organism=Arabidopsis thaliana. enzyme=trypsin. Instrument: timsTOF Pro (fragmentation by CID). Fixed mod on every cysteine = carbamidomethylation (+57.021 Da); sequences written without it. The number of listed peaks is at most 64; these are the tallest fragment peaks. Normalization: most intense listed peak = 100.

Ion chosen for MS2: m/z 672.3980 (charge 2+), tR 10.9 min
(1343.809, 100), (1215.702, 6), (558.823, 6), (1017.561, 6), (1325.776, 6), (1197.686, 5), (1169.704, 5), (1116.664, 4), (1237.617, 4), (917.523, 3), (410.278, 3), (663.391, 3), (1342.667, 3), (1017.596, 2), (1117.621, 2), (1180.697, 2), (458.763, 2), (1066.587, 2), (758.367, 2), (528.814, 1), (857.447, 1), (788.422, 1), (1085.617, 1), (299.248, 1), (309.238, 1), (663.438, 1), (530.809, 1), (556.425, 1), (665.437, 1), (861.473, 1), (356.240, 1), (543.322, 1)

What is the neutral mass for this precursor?
Subtract 1.00728 from the m/z and multiply the result by 2: 1342.781 Da.

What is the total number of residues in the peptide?
Residues: 12.

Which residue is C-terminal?
Lysine, symbol K.

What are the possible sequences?
KVVTKEEAQAIK
Reliability: 0.99

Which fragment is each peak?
{"a3+": 299.248, "b4-H2O+": 410.278, "y8++": 458.763, "y10++": 558.823, "precursor-H2O++": 663.391, "y7+": 788.422, "y9+": 1017.561, "b10-H2O+": 1066.587, "a11+": 1169.704, "b11+": 1197.686, "y11+": 1215.702}

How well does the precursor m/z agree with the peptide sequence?
From the calculated m/z, 672.3983, an error of -0.4 ppm follows.